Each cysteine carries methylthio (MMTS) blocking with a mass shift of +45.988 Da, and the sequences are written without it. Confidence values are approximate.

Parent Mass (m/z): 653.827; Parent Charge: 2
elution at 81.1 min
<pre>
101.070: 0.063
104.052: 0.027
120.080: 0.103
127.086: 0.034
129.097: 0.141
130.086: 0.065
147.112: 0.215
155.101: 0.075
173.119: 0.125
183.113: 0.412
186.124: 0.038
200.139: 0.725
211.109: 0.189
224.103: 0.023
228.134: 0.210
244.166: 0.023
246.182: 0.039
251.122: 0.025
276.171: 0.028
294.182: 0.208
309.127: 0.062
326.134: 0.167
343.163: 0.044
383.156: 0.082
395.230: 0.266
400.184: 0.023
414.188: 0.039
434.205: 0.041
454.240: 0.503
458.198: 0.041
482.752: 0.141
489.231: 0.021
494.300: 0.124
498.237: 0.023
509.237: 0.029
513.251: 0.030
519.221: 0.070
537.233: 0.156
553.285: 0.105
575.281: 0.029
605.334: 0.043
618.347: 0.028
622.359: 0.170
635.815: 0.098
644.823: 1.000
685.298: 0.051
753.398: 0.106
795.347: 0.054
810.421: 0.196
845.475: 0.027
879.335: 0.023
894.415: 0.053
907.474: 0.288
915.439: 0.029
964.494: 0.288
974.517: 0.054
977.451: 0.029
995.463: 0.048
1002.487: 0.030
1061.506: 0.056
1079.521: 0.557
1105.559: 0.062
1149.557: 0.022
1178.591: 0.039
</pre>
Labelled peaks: 147.11: y1 +K | 294.18: y2 +F | 395.23: y3 +T | 494.30: y4 +V | 622.36: y5 +Q | 753.40: y6 +M | 810.42: y7 +G | 907.47: y8 +P | 454.24: y8²⁺ | 964.49: y9 +G | 482.75: y9²⁺ | 1079.52: y10 +D | 1178.59: y11 +V | 228.13: b2 +QV | 343.16: b3 +D | 400.18: b4 +G | 685.30: b7 +PGM | 130.09: y1-NH3 | 276.17: y2-H2O | 605.33: y5-NH3 | 1061.51: y10-H2O | 211.11: b2-NH3 | 326.13: b3-NH3 | 383.16: b4-NH3 | 537.23: b6-NH3 | 795.35: b8-H2O | 894.42: b9-H2O | 995.46: b10-H2O | 101.07: a1 | 200.14: a2 | 644.82: prec-H2O²⁺ | 513.25: internal-PGMQV | 104.05: Imm-M | 120.08: Imm-F
Proposed peptide: QVDGPGMQVTFK - 0.99
PTMs: none | Elemental formula: C57H91N15O18S | Theoretical neutral mass: 1305.6387 Da | Explained intensity: 78% | Observed mass: 1305.639 Da

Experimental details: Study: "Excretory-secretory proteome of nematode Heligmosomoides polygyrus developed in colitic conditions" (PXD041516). The material is from Heligmosomoides polygyrus bakeri. L4 larvae collected 6 days post infection, cultured in vitro by sex; excretory-secretory proteins trypsin digested; LC-MS/MS on LTQ Orbitrap Elite (HCD); Mascot search against NCBInr Nematoda. The sample: material: excretory-secretory products; time: L4 stage (6 days post infection). The proteins had been digested by trypsin. Spectrometer: LTQ Orbitrap Elite.